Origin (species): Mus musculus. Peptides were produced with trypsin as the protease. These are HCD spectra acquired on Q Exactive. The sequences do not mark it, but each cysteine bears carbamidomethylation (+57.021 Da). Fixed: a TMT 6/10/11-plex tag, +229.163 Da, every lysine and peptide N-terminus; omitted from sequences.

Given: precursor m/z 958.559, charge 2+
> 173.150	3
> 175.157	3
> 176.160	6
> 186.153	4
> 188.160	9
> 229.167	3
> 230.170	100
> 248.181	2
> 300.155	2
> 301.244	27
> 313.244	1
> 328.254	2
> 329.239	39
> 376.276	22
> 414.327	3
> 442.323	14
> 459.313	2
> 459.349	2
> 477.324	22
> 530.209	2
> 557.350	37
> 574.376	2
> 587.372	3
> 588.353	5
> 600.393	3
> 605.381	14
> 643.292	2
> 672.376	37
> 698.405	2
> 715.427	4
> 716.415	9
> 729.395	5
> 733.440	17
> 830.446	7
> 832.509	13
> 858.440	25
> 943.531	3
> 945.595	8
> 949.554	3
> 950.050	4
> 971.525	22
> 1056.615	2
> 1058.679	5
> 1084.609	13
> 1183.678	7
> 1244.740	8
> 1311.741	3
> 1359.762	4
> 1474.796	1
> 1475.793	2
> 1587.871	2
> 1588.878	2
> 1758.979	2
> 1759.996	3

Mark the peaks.
whole tag = 230.170, GEL internal = 300.155, a1 = 301.244, b1 = 329.239, y1 = 376.276, a2 = 414.327, b2 = 442.323, y2-H2O = 459.313, y2 = 477.324, b3 = 557.350, y3-H2O = 587.372, y3-NH3 = 588.353, y3 = 605.381, b4 = 672.376, y4-H2O = 715.427, y4-NH3 = 716.415, b5 = 729.395, y4 = 733.440, a6 = 830.446, y5 = 832.509, b6 = 858.440, a7 = 943.531, y6 = 945.595, precursor-H2O^2+ = 949.554, precursor-NH3^2+ = 950.050, b7 = 971.525, a8 = 1056.615, y7 = 1058.679, b8 = 1084.609, b9 = 1183.678, y9 = 1244.740, b10 = 1311.741, y10 = 1359.762, y11 = 1474.796, y11 isotope = 1475.793, y12 = 1587.871, y12 isotope = 1588.878

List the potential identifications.
VLDDGELLVQQTK, probability 99%

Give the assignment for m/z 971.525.
m/z 971.525 is labelled b7, which refers to the first 7 residues (VLDDGEL), charge 1+.

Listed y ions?
y1, y2, y3, y4, y5, y6, y7, y9, y10, y11 and y12.